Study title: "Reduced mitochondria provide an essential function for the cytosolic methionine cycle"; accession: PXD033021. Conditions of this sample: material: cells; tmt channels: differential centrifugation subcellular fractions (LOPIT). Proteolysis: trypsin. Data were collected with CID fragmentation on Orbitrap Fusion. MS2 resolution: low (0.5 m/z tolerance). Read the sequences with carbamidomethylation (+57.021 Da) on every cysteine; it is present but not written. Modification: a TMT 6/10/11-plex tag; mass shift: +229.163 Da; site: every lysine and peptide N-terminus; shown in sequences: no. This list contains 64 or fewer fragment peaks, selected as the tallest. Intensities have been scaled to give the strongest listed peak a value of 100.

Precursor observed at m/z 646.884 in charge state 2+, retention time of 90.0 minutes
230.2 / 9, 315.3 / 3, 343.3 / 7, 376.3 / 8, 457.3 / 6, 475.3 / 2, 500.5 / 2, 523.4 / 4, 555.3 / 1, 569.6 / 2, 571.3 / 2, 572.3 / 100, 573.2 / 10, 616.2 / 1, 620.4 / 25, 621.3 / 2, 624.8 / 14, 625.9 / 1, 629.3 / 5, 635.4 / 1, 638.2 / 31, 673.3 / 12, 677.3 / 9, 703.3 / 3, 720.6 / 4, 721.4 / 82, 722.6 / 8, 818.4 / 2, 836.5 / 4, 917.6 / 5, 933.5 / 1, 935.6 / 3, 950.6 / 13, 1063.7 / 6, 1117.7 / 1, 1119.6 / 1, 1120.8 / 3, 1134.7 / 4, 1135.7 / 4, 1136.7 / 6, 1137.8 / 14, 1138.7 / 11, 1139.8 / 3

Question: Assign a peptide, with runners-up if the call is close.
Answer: LNDTPFK
Chance of being right: 99%
Competing matches: none

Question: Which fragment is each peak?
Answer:
  572.3 b3
  721.4 y4
  638.2 prec-H2O++
  620.4 y3
  950.6 y6
  673.3 b4
  573.2 b3 isotope
  376.3 y1
  722.6 y4 isotope
  343.3 b1
  457.3 b2
  917.6 b6
  836.5 y5
  523.4 y2
  315.3 a1
  621.3 y3 isotope
  933.5 y6-NH3
  555.3 b3-NH3

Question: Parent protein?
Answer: RNA recognition motif protein (PAPYR_944, A0ABQ8UX42), residues 151 to 157.

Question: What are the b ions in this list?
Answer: b1, b2, b3, b4 and b6.

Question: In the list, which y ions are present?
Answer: y1, y2, y3, y4, y5 and y6.